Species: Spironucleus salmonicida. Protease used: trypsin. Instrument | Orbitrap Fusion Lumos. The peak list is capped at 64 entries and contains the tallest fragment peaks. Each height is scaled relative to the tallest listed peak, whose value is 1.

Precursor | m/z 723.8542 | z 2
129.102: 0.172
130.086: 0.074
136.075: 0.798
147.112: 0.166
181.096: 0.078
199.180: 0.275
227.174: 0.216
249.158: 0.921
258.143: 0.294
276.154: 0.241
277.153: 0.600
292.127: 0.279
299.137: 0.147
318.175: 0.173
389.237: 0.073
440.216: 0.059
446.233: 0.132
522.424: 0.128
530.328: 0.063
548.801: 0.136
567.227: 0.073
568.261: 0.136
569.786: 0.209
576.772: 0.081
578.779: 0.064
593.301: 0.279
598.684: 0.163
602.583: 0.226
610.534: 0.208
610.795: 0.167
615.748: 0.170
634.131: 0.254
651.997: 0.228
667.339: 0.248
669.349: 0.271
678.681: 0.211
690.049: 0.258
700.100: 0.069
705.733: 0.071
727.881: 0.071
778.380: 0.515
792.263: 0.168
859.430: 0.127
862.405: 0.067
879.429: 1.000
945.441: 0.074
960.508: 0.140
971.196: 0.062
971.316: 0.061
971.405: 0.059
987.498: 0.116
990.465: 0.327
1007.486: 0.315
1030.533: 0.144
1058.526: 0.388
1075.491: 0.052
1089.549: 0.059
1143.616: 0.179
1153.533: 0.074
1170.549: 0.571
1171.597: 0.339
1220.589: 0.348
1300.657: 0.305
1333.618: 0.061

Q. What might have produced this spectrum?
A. IYYQTGQFQNGK
Conf.: very high, 99%
Other possibilities: -

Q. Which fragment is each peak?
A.
| m/z | ion |
|---|---|
| 879.429 | y8 |
| 249.158 | a2 |
| 136.075 | Imm-Y |
| 277.153 | b2 |
| 1170.549 | y10 |
| 778.380 | y7 |
| 990.465 | y9-NH3 |
| 1007.486 | y9 |
| 292.127 | YQ internal |
| 593.301 | y5 |
| 318.175 | y3 |
| 129.102 | y1-H2O |
| 147.112 | y1 |
| 446.233 | y4 |
| 576.772 | y10-H2O(2+) |
| 130.086 | y1-NH3 |
| 862.405 | y8-NH3 |
| 1333.618 | y11 |
| 440.216 | b3 |
Another precursor seems to contribute: ILMETRDQAIEK, 2+, precursor 723.88. Ions: b2 227.174, y2 276.154, y3 389.237, b7 859.430, y8 960.508, b9 1058.526, y9 1089.549, y10 1220.589, b11 1300.657